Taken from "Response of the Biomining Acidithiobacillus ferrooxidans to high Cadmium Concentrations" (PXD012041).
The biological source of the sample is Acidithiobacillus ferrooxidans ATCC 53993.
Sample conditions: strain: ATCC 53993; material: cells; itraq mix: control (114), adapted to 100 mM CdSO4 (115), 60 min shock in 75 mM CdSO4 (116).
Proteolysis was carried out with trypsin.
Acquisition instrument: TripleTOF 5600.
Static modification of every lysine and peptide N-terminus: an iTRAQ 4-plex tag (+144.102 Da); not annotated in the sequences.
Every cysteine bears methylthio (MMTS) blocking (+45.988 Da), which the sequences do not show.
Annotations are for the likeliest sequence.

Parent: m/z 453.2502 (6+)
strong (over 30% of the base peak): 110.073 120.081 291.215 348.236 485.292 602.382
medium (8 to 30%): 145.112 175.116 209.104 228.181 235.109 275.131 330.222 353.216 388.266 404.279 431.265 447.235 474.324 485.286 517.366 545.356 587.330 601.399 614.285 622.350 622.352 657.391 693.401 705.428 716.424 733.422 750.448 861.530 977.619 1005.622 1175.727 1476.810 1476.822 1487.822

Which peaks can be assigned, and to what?
291.215 [y1] | 348.236 [y2] | 485.292 [y3] | 622.352 [y4] | 693.401 [y5] | 474.324 [b2] | 545.356 [b3] | 602.382 [b4] | 733.422 [b5] | 1005.622 [b6] | 1476.822 [b11] | 330.222 [y2-H2O] | 517.366 [a3] | 705.428 [a5] | 209.104 [internal AH] | 110.073 [imm(H)] | 120.081 [imm(F)]

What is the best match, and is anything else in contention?
1. GKAGMKPTSEGVADFLAHHGK, 99%

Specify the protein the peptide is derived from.
Thioredoxin peroxidase (DN052_02080, A0A2W1KHJ0), residues 178 to 198; it is shared, with other genes numbering 1.

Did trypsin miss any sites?
1 left uncut: after K2.

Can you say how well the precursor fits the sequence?
Computed m/z 453.2543, giving -9.0 ppm error.